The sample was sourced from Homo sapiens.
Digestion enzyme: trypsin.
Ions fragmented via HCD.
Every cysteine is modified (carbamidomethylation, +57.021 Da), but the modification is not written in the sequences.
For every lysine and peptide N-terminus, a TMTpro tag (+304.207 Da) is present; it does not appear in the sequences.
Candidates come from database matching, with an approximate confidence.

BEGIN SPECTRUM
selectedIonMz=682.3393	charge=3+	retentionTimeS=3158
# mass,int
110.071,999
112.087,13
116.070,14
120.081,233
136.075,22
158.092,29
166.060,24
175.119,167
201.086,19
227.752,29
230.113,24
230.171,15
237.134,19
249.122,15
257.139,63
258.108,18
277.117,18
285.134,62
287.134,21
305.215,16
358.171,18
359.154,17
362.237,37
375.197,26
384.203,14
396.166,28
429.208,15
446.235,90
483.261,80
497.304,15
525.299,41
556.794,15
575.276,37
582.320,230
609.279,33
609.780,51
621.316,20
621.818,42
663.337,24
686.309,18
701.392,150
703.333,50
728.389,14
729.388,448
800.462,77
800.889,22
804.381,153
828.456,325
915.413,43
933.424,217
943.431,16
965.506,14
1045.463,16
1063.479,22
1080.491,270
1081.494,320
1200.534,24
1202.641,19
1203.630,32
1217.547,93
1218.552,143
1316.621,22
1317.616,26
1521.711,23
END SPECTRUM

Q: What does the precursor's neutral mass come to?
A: (m/z − 1.00728) × 3 = 2043.996 Da.

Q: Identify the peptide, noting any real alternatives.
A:
- GYGFVHFETQEAAER [99%]

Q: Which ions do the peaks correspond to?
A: 175.119 [y1 +R], 375.197 [y3 +AE], 446.235 [y4 +A], 575.276 [y5 +E], 703.333 [y6 +Q], 804.381 [y7 +T], 933.424 [y8 +E], 1080.491 [y9 +F], 1217.547 [y10 +H], 609.279 [y10 2+], 1316.621 [y11 +V], 362.237 [b1 +G], 525.299 [b2 +Y], 582.320 [b3 +G], 729.388 [b4 +F], 828.456 [b5 +V], 965.506 [b6 +H], 483.261 [b6 2+], 556.794 [b7 2+ +F], 621.316 [b8 2+ +E], 158.092 [y1-NH3], 287.134 [y2-NH3], 358.171 [y3-NH3], 429.208 [y4-NH3], 686.309 [y6-NH3], 915.413 [y8-H2O], 1200.534 [y10-NH3], 497.304 [a2], 701.392 [a4], 800.462 [a5], 201.086 [int EA], 230.113 [int TQ], 237.134 [int VH], 249.122 [int FE-CO], 257.139 [int HF-CO], 258.108 [int QE], 277.117 [int FE], 285.134 [int HF], 359.154 [int ETQ], 384.203 [int FVH], 110.071 [imm H], 112.087 [imm R-NH3], 120.081 [imm F], 136.075 [imm Y], 305.215 [whole tag], 1081.494 [y9 isotope], 1317.616 [y11 isotope]

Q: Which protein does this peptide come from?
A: Polyadenylate-binding protein 1 (PABPC1, P11940), residues 139 to 153.

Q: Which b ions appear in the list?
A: b1, b2, b3, b4, b5, b6, b7 and b8.

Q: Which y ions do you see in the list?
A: y1, y3, y4, y5, y6, y7, y8, y9, y10 and y11.